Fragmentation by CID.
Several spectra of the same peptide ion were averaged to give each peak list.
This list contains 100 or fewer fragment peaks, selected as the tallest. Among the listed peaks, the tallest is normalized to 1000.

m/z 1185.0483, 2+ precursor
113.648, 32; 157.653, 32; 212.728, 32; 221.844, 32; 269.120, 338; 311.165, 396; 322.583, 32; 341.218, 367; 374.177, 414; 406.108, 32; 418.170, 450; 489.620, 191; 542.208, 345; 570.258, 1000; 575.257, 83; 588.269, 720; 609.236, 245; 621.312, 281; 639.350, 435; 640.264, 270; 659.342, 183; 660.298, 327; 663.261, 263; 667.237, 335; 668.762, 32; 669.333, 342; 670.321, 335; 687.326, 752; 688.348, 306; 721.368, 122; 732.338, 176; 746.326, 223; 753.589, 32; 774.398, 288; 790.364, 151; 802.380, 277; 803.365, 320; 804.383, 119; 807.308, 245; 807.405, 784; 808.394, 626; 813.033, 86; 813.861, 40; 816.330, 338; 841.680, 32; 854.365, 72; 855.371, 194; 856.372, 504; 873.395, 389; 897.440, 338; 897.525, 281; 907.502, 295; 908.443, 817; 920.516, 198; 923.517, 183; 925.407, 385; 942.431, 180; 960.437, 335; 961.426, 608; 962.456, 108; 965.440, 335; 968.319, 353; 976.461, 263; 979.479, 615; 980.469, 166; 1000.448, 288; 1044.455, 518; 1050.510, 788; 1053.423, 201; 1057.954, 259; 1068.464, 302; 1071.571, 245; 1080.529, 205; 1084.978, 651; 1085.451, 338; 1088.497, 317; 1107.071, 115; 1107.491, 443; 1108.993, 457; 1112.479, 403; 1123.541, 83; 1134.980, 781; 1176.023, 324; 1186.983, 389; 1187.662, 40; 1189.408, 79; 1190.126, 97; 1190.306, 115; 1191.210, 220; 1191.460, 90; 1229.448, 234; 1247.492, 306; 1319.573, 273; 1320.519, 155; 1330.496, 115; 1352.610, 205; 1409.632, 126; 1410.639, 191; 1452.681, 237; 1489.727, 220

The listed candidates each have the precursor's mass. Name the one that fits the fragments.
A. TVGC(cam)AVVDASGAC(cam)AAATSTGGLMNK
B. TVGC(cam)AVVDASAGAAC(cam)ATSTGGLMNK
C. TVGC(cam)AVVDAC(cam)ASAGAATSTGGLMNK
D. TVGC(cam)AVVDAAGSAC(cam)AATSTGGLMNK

Candidate A.

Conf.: 99%
Assignments: y3-H2O (374.177), b4 (418.170), b6-H2O (570.258), b6 (588.269), a7 (659.342), b7-H2O (669.333), b7 (687.326), y8-NH3 (790.364), b8 (802.380), y8 (807.405), b9-H2O (855.371), b9 (873.395), y9 (908.443), b10-H2O (942.431), b10 (960.437), y10-NH3 (962.456), y21^2 (976.461), y10 (979.479), y10 iso1 (980.469), y11 (1050.510), y23^2 (1084.978), b12 (1088.497), precursor-H2O^2 (1176.023), b14 (1319.573), y14 (1352.610), y15 (1409.632), y15 iso1 (1410.639)